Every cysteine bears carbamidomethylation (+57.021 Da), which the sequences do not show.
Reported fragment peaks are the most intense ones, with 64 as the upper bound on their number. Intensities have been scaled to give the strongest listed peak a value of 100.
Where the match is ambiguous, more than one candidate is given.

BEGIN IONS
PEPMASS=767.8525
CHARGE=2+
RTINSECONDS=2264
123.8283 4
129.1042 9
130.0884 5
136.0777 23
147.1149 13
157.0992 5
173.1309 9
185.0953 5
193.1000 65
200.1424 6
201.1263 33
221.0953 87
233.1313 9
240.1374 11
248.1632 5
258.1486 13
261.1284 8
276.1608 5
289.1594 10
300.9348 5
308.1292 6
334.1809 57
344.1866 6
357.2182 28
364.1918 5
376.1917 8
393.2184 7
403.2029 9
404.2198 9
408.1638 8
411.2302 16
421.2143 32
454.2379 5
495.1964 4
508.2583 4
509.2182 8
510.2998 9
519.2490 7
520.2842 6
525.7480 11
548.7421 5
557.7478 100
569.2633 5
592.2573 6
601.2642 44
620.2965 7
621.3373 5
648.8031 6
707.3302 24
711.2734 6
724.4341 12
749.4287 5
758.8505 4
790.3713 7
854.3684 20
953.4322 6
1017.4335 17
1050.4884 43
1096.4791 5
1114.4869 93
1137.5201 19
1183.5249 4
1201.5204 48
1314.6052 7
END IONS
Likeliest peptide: GYLSPYM[Oxidation]STDQEK [0.99]
Chemical formula: C66H99N15O25S | Theoretical neutral mass: 1533.6657 Da | Precursor mass error: +16.1 ppm | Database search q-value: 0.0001
Ion assignments: 129.1042 is y1-H2O+; 130.0884 is y1-NH3+; 136.0777 is imm Y; 147.1149 is y1+; 157.0992 is int. SP-CO; 173.1309 is int. LS-CO; 185.0953 is int. SP; 193.1000 is a2+; 201.1263 is int. LS; 221.0953 is b2+; 233.1313 is int. PY-CO; 258.1486 is y2-H2O+; 261.1284 is int. PY; 276.1608 is y2+; 334.1809 is b3+; 364.1918 is int. YLS; 393.2184 is a4+; 403.2029 is b4-H2O+; 404.2198 is y3+; 408.1638 is int. PYM[Oxidation]; 421.2143 is b4+; 495.1964 is int. SPYM[Oxidation]; 509.2182 is y8++; 519.2490 is y4+; 525.7480 is y9-CH4SO++; 548.7421 is y9-H2O++; 557.7478 is y9++; 569.2633 is y10-CH4SO++; 592.2573 is y10-H2O++; 601.2642 is y10++; 620.2965 is y5+; 648.8031 is y11-H2O++; 707.3302 is y6+; 711.2734 is int. PYM[Oxidation]STD; 758.8505 is precursor-H2O++; 790.3713 is y7-CH4SO+; 854.3684 is y7+; 953.4322 is y8-CH4SO+; 1017.4335 is y8+; 1050.4884 is y9-CH4SO+; 1096.4791 is y9-H2O+; 1114.4869 is y9+; 1137.5201 is y10-CH4SO+; 1201.5204 is y10+; 1314.6052 is y11+

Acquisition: Experimental condition: material: bacterial cells; medium: meat simulation medium; time: exponential growth phase. Enzyme used for proteolysis: trypsin. Instrument = Q Exactive HF-X; fragmentation = HCD.